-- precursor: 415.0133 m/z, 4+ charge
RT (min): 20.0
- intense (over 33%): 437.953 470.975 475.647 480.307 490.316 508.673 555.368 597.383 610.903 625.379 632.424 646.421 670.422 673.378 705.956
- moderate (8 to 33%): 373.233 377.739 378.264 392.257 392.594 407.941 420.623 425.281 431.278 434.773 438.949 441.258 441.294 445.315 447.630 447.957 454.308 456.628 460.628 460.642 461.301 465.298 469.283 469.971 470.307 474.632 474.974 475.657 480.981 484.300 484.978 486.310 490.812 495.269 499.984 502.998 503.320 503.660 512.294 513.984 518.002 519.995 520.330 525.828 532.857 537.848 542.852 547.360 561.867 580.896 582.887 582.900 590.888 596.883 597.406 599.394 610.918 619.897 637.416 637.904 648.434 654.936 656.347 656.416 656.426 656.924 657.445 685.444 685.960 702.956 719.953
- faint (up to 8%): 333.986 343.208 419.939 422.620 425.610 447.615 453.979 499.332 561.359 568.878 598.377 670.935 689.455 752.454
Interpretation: VARLSARPKIKAFLS
Conf.: 0.98
Chemical formula: C76H133N23O18 | Explained intensity: 19% | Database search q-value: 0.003 | Observed mass: 1656.024 Da | Order not shown by the fragments: A2-A6, P8-K9, I10-K11
Peak labels: 646.42 (b12(2+)); 610.90 (b11(2+)); 490.32 (b9(2+)); 480.31 (b13(3+)); 719.95 (b13(2+)); 520.33 (y14(3+)+i); 637.90 (b12-NH3(2+)); 518.00 (b14(3+)); 637.42 (b12-H2O(2+)); 520.00 (y14(3+)); 377.74 (b7(2+)); 431.28 (b12(3+)); 537.85 (b10-H2O(2+)); 598.38 (b6)

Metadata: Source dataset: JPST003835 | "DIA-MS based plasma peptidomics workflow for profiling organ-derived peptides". Species: Mus musculus. Recorded for this sample: material: liver; extract: endogenous peptide extract. The experiment did not involve protease digestion of the sample. The peptides were measured on timsTOF HT.